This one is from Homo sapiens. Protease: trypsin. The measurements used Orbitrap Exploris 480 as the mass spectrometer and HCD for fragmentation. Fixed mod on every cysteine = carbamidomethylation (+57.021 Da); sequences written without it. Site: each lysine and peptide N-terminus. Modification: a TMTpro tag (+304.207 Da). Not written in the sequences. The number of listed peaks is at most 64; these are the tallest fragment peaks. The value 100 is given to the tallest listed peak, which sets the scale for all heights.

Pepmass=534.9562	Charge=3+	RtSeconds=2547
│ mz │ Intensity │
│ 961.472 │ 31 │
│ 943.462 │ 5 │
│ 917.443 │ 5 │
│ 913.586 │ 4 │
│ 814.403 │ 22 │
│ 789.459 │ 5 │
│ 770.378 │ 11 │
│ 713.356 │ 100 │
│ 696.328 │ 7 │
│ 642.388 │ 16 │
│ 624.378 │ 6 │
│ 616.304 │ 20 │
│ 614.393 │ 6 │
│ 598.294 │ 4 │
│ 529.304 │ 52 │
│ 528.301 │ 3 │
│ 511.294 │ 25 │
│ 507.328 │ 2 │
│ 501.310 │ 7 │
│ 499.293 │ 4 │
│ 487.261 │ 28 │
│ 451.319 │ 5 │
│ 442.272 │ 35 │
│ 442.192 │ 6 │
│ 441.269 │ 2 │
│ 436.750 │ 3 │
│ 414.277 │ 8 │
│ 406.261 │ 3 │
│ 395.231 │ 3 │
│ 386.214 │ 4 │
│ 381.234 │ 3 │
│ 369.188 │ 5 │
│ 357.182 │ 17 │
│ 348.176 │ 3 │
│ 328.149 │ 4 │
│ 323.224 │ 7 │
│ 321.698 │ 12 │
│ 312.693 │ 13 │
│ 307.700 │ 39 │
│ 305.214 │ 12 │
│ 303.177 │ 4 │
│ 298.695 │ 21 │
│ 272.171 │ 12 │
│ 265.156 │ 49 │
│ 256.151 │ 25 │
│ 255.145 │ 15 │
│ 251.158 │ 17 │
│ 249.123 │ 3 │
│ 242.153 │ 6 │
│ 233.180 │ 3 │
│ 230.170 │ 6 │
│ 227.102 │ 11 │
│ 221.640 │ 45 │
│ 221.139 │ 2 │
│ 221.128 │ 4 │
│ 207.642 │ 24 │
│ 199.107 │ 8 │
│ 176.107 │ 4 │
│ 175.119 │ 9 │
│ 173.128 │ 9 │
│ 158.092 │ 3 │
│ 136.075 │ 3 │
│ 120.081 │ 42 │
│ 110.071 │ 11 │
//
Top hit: HSIFTPETNPR (prob. 99%)
Mods: only the fixed ones
Elemental formula: C65[13C]7H112N18[15N]2O21
Precursor mass error: -1.2 ppm
Backbone bonds with an ion: 10 of 10
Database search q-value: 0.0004
Source protein: Plasminogen (PLG, P00747)
Residues: 513-523
Precursor neutral mass: 1601.847 Da
Residues the ladder does not order: none
Peaks accounted for: y(1)+ (175.12), y(2)+ (272.17), y(3)+ (386.21), y(4)+ (487.26), y(5)+ (616.30), y(6)+ (713.36), y(6)++ (357.18), y(7)+ (814.40), y(8)+ (961.47), b(1)+ (442.27), b(1)++ (221.64), b(2)+ (529.30), b(2)++ (265.16), b(3)+ (642.39), b(3)++ (321.70), b(4)+ (789.46), b(4)++ (395.23), y(1)-NH3+ (158.09), y(2)-NH3+ (255.15), y(3)-NH3+ (369.19), y(5)-H2O+ (598.29), y(6)-NH3+ (696.33), y(6)-H2O++ (348.18), y(8)-H2O+ (943.46), b(2)-H2O+ (511.29), b(2)-H2O++ (256.15), b(3)-H2O+ (624.38), b(3)-H2O++ (312.69), b(5)-H2O++ (436.75), a(1)+ (414.28), a(2)+ (501.31), a(3)+ (614.39), TP internal (199.11), FT-CO internal (221.13), PE internal (227.10), FT internal (249.12), TPE internal (328.15), PETN internal (442.19), imm(H) (110.07), imm(F) (120.08), cleaved tag (305.21)